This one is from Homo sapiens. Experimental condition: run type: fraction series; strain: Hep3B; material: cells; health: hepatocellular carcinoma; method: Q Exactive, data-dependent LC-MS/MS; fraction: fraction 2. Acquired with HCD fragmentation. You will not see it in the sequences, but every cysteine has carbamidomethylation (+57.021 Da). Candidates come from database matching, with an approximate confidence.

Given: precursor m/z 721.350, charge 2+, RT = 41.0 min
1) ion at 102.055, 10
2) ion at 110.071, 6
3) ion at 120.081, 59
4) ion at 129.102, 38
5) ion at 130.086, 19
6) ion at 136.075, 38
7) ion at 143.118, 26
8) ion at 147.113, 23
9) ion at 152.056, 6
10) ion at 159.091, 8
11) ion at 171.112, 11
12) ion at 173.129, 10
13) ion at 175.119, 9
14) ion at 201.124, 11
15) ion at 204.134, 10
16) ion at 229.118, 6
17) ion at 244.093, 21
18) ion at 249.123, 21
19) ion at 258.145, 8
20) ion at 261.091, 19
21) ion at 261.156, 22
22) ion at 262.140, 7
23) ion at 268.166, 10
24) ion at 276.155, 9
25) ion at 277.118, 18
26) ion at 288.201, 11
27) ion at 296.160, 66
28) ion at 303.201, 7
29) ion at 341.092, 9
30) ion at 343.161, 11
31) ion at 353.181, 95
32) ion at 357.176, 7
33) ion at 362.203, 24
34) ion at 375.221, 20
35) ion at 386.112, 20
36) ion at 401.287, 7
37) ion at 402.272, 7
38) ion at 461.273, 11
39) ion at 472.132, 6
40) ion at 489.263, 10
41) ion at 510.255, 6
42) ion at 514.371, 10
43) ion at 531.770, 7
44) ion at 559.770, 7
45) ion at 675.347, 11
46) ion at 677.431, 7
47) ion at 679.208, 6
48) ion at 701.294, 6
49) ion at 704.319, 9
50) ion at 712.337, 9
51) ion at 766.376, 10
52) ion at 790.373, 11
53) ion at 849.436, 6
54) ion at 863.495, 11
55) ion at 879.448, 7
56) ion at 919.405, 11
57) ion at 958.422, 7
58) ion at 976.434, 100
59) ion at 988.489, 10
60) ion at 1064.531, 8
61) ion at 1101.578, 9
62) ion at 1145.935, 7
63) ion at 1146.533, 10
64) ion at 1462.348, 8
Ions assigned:
147.113  y1
276.155  y2
375.221  y3
489.263  y4
675.347  y5
790.373  y6
919.405  y7
976.434  y8
1146.533  y10
296.160  b3
353.181  b4
129.102  y1-H2O
130.086  y1-NH3
258.145  y2-H2O
958.422  y8-H2O
268.166  a3
712.337  precursor-H2O^2
143.118  int LG-CO
171.112  int LG
201.124  int VE-CO
229.118  int VE
343.161  int NVE
357.176  int GLGE
102.055  imm. E
159.091  imm. W
Top candidate: (-17.03)-QALGLGEDWNVEK
Probability: 0.99
PTMs: cyclisation to pyroglutamate on the N-terminus; Calculated monoisotopic mass: 1440.6885 Da; Protein match: Procollagen-lysine,2-oxoglutarate 5-dioxygenase 1 (PLOD1, Q02809); Species: Homo sapiens; Observed mass: 1440.685 Da; Residues whose order the peaks leave open: Q1-L3